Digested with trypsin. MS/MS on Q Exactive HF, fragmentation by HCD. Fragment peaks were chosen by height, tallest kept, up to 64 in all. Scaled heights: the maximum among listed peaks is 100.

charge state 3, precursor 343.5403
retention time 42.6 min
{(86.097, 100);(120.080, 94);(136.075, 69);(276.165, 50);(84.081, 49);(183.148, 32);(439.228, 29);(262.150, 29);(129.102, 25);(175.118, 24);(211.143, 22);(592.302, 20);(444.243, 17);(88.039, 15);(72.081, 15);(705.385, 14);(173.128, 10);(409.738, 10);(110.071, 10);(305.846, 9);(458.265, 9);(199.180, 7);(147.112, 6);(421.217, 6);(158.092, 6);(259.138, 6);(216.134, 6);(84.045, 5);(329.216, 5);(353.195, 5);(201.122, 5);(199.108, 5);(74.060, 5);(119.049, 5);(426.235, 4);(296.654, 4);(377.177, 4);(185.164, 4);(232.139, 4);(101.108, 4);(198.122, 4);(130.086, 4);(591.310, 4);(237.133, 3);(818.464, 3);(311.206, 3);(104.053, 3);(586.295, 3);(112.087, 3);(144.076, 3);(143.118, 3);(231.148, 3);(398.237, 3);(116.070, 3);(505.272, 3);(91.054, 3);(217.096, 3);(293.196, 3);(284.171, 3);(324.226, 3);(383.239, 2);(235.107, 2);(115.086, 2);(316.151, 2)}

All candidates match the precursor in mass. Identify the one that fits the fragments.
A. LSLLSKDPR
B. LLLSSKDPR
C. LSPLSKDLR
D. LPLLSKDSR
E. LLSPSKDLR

D, that is, LPLLSKDSR.

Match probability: 99%
What each peak is: 86.097 (imm(L/I)); 84.081 (imm(K-17)); 183.148 (a2); 262.150 (y2); 175.118 (y1); 211.143 (b2); 592.302 (y5); 88.039 (imm(D)); 705.385 (y6); 409.738 (y7^2+); 305.846 (y8^3+); 458.265 (y8^2+); 158.092 (y1-17); 353.195 (y6^2+); 296.654 (y5^2+); 377.177 (y3); 101.108 (imm(K)); 818.464 (y7); 112.087 (imm(R-17)); 505.272 (y4); 324.226 (b3)
Further peaks fit a co-eluting peptide: KSLDFYTR/3 at m/z 343.85, with 216.134 (b2); 276.165 (y2); 329.216 (b3); 439.228 (y3); 444.243 (b4); 586.295 (y4); 591.310 (b5)